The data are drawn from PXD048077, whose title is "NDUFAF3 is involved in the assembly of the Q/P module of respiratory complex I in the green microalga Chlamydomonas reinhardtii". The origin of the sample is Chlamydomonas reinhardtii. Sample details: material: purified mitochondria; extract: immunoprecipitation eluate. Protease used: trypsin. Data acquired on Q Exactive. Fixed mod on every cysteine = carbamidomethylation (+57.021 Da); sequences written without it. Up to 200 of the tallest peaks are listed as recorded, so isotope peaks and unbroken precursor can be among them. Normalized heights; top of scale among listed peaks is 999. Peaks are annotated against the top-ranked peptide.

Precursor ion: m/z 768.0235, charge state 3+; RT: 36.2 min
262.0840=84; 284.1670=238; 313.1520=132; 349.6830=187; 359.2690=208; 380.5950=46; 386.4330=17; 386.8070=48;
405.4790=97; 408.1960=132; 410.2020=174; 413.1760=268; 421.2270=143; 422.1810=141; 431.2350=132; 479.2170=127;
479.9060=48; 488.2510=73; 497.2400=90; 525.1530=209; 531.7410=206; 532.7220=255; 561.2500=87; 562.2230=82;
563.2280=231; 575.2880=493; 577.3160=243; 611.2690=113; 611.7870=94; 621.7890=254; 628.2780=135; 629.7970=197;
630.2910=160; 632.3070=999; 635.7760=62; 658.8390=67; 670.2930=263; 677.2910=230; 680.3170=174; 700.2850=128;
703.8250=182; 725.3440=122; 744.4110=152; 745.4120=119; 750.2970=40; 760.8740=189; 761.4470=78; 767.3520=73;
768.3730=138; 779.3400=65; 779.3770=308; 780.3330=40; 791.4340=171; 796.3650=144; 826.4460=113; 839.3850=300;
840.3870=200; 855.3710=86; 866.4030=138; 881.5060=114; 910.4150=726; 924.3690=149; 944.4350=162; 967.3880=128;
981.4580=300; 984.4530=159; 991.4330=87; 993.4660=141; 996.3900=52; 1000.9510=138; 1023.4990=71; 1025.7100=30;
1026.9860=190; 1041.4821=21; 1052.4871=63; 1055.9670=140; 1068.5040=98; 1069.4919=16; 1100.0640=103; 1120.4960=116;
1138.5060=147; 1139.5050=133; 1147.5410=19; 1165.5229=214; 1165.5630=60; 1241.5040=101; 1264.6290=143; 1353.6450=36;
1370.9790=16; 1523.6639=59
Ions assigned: 431.24 = y5; 488.25 = y6 +G; 575.29 = y7 +S; 632.31 = y8 +G; 779.38 = y9 +F; 910.42 = y10 +M; 981.46 = y11 +A; 1068.50 = y12 +S; 1165.52 = y13 +P; 611.79 = y14^2 +G; 703.83 = y16^2 +PS; 725.34 = b8; 839.39 = b10 +GG; 993.47 = b12 +GP; 1523.66 = b18; 1147.54 = y13-H2O; 1000.95 = y24-H2O^2; 313.15 = int. PSGA; 840.39 = b10+i
Plausible peptides:
#1 PVSPSGAEGGGPSGPSAMFGSGAGAGR (99%)
Chemical formula: C95H148N30O35S
Error: +1.9 ppm
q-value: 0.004
Protein: Uncharacterized protein (CHLRE_02g077200v5, A0A2K3E093)
Organism: Chlamydomonas reinhardtii
Neutral mass: 2301.049 Da
Specificity: one end was not made by the enzyme